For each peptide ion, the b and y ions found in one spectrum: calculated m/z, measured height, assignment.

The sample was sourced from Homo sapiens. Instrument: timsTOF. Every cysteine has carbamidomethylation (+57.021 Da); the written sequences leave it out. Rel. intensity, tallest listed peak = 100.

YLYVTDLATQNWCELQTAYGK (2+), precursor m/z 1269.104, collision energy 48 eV
204.134 96 y2
277.155 100 b2
367.198 85 y3
438.235 62 y4
440.218 34 b3
539.282 67 y5
539.286 61 b4
640.334 39 b5
667.341 58 y6
755.361 56 b6
780.425 45 y7
868.445 19 b7
909.468 42 y8
939.482 88 b8
1040.530 48 b9
1069.498 45 y9
1168.589 45 b10
1255.578 28 y10
1282.631 19 b11
1369.620 37 y11
1468.711 35 b12
1497.679 51 y12
1598.727 78 y13
1669.764 34 y14

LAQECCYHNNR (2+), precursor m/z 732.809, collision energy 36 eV
403.205 14 y3
442.230 61 b4
540.264 100 y4
703.327 33 y5
762.291 25 b6
863.358 50 y6
1023.388 58 y7
1062.413 36 b8
1152.431 22 y8
1280.490 34 y9
1290.499 38 b10

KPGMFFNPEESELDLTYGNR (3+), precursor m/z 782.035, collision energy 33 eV
289.162 11 y2
305.651 13 y5^2+
346.183 24 y3
362.193 14 y6^2+
411.702 9 b7^2+
414.217 13 b4
460.228 20 b8^2+
476.248 26 y8^2+
509.247 55 y4
524.750 22 b9^2+
540.770 7 y9^2+
561.285 4 b5
584.286 14 y10^2+
589.271 24 b10^2+
610.294 100 y5
632.787 8 b11^2+
648.807 16 y11^2+
697.308 31 b12^2+
708.354 12 b6
723.378 47 y6
753.850 22 b13^2+
761.855 21 y13^2+
811.364 39 b14^2+
818.876 8 y14^2+
822.397 26 b7
838.405 90 y7
867.906 12 b15^2+
918.430 17 b16^2+
919.449 12 b8
951.489 34 y8
965.945 11 y16^2+
999.961 6 b17^2+
1028.472 14 b18^2+
1031.465 5 y17^2+
1048.492 7 b9
1059.975 12 y18^2+
1080.532 15 y9
1167.564 16 y10
1177.535 13 b10
1264.567 19 b11
1296.607 12 y11
1393.609 10 b12
1425.649 5 y12
1506.693 12 b13
1522.702 4 y13

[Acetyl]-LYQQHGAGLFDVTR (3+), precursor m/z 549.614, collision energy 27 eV
319.165 38 b2
319.169 78 y5^2+
375.235 71 y3
404.222 25 y7^2+
447.224 100 b3
449.214 54 b8^2+
490.262 44 y4
536.780 45 y10^2+
637.330 75 y5
664.839 39 y12^2+
712.341 47 b5
746.371 45 y13^2+
750.414 93 y6
807.436 64 y7
878.473 80 y8
897.421 68 b8
935.495 49 y9

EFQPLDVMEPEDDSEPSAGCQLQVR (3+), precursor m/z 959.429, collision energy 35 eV
402.246 64 y3
430.724 78 y7^2+
502.230 55 b4
515.330 31 y4
558.285 58 y10^2+
615.314 34 b5
730.341 50 b6
781.349 38 y14^2+
803.419 30 y6
829.409 36 b7
860.441 64 y7
894.397 61 y16^2+
960.450 100 b8
1024.438 33 y18^2+
1089.492 33 b9
1115.563 29 y10
1131.486 18 y20^2+

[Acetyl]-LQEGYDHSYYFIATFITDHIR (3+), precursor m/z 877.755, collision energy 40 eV
284.160 34 b2
288.203 38 y2
377.714 55 y6^2+
413.203 49 b3
425.262 35 y3
443.190 58 b7^2+
451.248 88 y7^2+
470.225 27 b4
486.707 57 b8^2+
501.772 71 y8^2+
537.291 52 y9^2+
540.289 50 y4
568.238 79 b9^2+
633.288 49 b5
641.337 26 y5
649.770 28 b10^2+
667.367 34 y11^2+
723.304 83 b11^2+
754.421 47 y6
779.846 67 b12^2+
885.374 39 b7
901.489 61 y7
942.476 56 y15^2+
972.406 17 b8
995.965 100 b16^2+
999.989 36 y16^2+
1002.537 77 y8
1046.489 20 b17^2+
1073.574 27 y9
1174.553 48 y19^2+
1298.532 24 b10
1333.726 23 y11
1445.601 29 b11
1558.685 37 b12
1629.722 19 b13

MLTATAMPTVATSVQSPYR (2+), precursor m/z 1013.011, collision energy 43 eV
346.180 25 b3
417.217 33 b4
435.235 49 y3
518.264 81 b5
522.267 19 y4
589.301 69 b6
650.326 33 y5
720.342 38 b7
749.394 100 y6
817.395 87 b8
836.426 23 y7
937.474 41 y8
1008.511 63 y9
1017.511 25 b10
1088.548 22 b11
1107.579 49 y10
1208.627 23 y11
1305.680 51 y12
1436.720 31 y13
1507.757 41 y14
1608.805 23 y15

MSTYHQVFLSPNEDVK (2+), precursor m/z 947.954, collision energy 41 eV
361.208 60 y3
483.191 100 b4
620.250 33 b5
701.346 51 y6
748.308 33 b6
788.378 67 y7
847.377 30 b7
994.445 45 b8
1048.531 33 y9